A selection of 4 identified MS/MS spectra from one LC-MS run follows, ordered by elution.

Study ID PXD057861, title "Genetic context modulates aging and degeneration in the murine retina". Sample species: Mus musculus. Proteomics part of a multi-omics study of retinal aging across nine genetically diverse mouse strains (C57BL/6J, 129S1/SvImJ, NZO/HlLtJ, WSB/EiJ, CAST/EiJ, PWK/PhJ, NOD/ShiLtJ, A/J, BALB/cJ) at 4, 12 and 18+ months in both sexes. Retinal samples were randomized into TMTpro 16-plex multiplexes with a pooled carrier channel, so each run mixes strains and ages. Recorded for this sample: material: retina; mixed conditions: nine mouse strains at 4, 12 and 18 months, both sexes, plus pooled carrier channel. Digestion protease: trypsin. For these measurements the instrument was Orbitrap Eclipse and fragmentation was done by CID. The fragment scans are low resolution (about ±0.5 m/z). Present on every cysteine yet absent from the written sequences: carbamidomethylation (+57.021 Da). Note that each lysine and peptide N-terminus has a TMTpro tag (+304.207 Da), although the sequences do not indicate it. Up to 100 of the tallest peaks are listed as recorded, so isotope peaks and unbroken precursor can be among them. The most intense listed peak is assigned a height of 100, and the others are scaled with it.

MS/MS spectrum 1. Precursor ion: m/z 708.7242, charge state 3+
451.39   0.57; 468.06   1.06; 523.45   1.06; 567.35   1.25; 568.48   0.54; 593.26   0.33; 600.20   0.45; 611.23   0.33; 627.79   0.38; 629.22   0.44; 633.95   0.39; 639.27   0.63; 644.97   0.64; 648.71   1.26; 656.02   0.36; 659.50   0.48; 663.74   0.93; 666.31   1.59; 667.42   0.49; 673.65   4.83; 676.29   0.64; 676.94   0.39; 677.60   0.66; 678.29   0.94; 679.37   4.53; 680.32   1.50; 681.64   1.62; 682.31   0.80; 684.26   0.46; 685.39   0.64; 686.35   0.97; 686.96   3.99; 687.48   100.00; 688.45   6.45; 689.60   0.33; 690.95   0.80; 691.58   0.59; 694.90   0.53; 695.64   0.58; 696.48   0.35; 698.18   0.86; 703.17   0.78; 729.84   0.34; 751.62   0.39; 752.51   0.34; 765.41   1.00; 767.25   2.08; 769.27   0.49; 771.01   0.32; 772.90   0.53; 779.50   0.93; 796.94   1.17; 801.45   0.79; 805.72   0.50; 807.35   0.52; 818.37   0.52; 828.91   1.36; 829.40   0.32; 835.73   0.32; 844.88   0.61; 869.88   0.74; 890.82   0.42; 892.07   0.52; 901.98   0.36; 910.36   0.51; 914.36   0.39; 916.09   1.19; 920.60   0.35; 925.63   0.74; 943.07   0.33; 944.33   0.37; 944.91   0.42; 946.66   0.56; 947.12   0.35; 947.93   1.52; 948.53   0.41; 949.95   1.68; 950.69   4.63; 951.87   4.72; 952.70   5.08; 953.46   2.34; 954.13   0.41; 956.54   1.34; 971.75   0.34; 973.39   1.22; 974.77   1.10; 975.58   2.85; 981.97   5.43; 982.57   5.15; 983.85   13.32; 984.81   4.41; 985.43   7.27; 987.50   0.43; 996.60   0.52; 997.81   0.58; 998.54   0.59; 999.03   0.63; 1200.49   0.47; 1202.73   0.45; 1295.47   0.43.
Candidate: YVVVCKPM[+15.9949]SNFR (90%)
Mods: oxidation on M8; Error: -0.4 ppm; Source protein: Rhodopsin (Rho, P15409); Residues whose order the peaks leave open: Y1-K6, P7-F11
Labelled peaks: y6 = 767.25, b6^2 = 679.37, b11^2 = 975.58

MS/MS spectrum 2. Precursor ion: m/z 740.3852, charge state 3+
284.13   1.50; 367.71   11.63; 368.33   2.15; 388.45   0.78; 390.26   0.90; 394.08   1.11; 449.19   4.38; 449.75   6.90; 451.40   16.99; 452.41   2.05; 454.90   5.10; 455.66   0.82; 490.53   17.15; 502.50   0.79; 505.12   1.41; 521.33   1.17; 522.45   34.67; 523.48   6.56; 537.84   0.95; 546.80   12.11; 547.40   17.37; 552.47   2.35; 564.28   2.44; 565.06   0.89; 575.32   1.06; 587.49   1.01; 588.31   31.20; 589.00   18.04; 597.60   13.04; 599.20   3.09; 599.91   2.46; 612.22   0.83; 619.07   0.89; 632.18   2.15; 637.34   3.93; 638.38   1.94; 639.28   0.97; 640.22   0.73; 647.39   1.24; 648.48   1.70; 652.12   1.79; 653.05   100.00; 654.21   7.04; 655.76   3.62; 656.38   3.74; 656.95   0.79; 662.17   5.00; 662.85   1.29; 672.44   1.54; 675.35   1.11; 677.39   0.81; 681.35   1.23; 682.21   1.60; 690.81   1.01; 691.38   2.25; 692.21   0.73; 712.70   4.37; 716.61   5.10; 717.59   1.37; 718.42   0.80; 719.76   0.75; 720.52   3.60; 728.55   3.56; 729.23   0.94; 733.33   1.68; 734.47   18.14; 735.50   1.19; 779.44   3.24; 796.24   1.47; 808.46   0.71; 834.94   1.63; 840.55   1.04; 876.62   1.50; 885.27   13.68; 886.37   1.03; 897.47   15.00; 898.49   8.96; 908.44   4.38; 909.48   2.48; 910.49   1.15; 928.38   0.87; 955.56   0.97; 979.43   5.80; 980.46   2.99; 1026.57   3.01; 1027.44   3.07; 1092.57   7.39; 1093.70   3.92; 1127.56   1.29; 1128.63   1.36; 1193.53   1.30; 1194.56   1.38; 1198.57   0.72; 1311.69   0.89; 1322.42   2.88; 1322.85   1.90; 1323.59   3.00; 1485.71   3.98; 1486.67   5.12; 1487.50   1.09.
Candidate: DDLMEALTEYPDAK (99%)
Mods: only the fixed ones; Error: +0.6 ppm; Residues whose order the peaks leave open: D1-M4
Labelled peaks: y1 = 451.40, y2 = 522.45, y3 = 637.34, y4 = 734.47, y4^2 = 367.71, y5 = 897.47, y5^2 = 449.19, y6 = 1026.57, y7^2 = 564.28, y9^2 = 656.38, b4 = 779.44, b5 = 908.44, b6 = 979.43, b6^2 = 490.53, b7 = 1092.57, b7^2 = 546.80, b8^2 = 597.60, b10 = 1485.71, b13^2 = 885.27, b8-18^2 = 588.31, b9-18^2 = 653.05, y1 13C = 452.41, y2 13C = 523.48, y3 13C = 638.38, y4 13C = 735.50, y5 13C = 898.49, b5 13C = 909.48, b6 13C = 980.46, b7 13C = 1093.70

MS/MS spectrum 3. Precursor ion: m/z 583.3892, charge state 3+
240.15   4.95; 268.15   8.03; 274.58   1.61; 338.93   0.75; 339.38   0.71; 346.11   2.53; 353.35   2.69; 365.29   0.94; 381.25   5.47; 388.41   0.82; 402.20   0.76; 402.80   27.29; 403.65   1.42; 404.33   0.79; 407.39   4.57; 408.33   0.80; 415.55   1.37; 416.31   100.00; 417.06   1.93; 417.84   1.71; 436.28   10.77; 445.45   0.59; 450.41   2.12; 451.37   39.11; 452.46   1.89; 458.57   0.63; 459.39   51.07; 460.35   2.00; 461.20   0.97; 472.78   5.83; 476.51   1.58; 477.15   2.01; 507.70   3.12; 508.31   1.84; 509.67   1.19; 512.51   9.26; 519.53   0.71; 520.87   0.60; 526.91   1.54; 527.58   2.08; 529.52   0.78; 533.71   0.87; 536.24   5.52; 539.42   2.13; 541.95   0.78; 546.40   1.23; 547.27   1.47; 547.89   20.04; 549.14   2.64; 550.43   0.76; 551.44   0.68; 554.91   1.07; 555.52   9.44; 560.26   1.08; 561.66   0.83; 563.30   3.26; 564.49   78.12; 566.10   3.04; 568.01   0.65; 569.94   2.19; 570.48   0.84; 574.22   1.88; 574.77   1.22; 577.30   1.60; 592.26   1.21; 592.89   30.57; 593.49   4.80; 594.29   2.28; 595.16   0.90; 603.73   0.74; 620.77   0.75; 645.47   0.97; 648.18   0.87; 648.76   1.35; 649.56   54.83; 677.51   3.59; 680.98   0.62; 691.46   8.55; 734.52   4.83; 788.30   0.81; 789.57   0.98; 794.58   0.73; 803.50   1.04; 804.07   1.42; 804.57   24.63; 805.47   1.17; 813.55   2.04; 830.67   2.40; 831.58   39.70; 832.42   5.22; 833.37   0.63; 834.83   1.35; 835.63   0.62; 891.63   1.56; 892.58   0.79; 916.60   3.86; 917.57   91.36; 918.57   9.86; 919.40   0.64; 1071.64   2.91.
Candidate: TTALLLPGIIK (99%)
Mods: only the fixed ones; Error: -0.6 ppm; Source protein: Guanylate cyclase soluble subunit alpha-1 (Gucy1a1, Q9ERL9); Residues whose order the peaks leave open: T1-L4
Labelled peaks: y1 = 451.37, y2 = 564.49, y3 = 677.51, y4 = 734.52, y5 = 831.58, y5^2 = 416.31, y6^2 = 472.78, b4 = 691.46, b5 = 804.57, b5^2 = 402.80, b6 = 917.57, b6^2 = 459.39, b8 = 1071.64, b9^2 = 592.89, b10^2 = 649.56, b6-18^2 = 450.41, y1 13C = 452.46, b5 13C = 805.47, y5 13C = 832.42, b6 13C = 918.57

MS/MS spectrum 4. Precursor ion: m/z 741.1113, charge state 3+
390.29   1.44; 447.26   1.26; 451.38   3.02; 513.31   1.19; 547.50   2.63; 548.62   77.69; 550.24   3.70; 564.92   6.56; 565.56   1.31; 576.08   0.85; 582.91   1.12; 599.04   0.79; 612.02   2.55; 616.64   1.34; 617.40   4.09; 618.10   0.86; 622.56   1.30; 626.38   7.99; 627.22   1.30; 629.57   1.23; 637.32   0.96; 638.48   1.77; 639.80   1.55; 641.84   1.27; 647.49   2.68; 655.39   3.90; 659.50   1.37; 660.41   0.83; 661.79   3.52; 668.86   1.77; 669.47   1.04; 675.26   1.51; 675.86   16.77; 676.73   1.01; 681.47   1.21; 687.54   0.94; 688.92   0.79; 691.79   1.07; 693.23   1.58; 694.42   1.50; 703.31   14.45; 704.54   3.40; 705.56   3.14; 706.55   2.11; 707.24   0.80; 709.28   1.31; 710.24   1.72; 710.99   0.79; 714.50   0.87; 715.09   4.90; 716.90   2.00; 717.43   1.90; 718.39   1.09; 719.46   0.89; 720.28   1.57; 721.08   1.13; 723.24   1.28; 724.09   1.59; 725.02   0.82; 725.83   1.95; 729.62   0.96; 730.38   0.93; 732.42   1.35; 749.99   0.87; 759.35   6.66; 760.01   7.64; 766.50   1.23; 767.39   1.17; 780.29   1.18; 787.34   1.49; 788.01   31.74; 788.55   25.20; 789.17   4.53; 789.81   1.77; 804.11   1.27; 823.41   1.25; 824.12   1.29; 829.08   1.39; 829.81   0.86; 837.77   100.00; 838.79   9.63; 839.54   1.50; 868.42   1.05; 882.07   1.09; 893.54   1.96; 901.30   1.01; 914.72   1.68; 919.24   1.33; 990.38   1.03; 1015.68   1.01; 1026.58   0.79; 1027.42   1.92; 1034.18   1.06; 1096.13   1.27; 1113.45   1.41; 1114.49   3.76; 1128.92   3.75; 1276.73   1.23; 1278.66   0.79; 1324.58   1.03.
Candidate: QLIQNNIFEIGVPK (99%)
Mods: only the fixed ones; Error: -0.3 ppm; Source protein: Anoctamin-2 (Ano2, Q8CFW1); Residues whose order the peaks leave open: Q1-I7, F8-E9
Labelled peaks: y1 = 451.38, y2 = 548.62, y3 = 647.49, y7^2 = 547.50, b7 = 1128.92, b7^2 = 564.92, b9^2 = 703.31, b10^2 = 759.35, b11^2 = 788.01, b12^2 = 837.77